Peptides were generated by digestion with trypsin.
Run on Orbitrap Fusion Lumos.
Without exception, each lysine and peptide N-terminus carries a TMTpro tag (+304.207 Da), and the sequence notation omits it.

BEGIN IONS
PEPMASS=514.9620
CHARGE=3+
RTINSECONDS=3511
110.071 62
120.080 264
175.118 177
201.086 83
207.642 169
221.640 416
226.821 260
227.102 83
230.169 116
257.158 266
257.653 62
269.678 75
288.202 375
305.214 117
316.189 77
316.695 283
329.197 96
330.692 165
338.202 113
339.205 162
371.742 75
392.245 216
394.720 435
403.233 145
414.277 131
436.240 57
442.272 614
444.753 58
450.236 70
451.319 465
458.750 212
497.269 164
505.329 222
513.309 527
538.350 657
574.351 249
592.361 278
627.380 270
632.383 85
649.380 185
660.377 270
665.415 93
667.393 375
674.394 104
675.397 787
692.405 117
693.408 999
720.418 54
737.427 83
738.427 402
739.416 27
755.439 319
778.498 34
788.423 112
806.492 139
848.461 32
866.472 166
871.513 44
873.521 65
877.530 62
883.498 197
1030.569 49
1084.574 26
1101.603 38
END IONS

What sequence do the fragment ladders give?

The neutral mass of the precursor (m/z 514.9620, 3+) is 1541.864 Da.

y series, read from the C-terminus, starting from water plus a proton (19.018):
y1 175.118: +156.100 = R
y2 288.202: +113.084 = L/I
y 627.380: +339.178 = an open gap
y 755.439: +128.059 = Q
y 883.498: +128.059 = Q
y 1030.569: +147.071 = F
y 1101.603: +71.034 = A
Going from the last y ion to the whole peptide (MH+): 441.27 = H with the terminal +304.21

Reading the b ions from the N-terminus, with a proton (1.007) as the start:
b1 442.272: +441.265 = H with the terminal +304.21
b2 513.309: +71.037 = A
b3 660.377: +147.068 = F

These steps get as far as HAFQQ<339.178>LR, leaving the gaps open. Read L as L or I.

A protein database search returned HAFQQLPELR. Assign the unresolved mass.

LPE weighs 339.179, for the gap of 339.178.
Whole peptide: calculated 1541.864 Da, measured 1541.864.

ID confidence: 99%
Peak labels: 442.272: b1, 513.309: b2, 394.720: b4^2, 221.640: b1^2, 288.202: y2, 755.439: y6, 660.377: b3, 627.380: y5, 257.158: b2^2, 120.080: immonium F, 458.750: b5^2, 883.498: y7, 175.118: y1, 866.472: y7-NH3, 330.692: b3^2, 497.269: y4-NH3, 414.277: a1, 305.214: cleaved tag, 632.383: a3, 737.427: y6-H2O, 227.102: internal-PE, 450.236: b5-NH3^2, 110.071: immonium H, 257.653: y4^2, 1030.569: y8, 1101.603: y9, 1084.574: y9-NH3
Probable co-eluting peptide: SISTIAESK (3+), giving 451.319: y1, 505.329: b2, 538.350: y2, 592.361: b3, 667.393: y3, 693.408: b4, 738.427: y4, 806.492: b5, 877.530: b6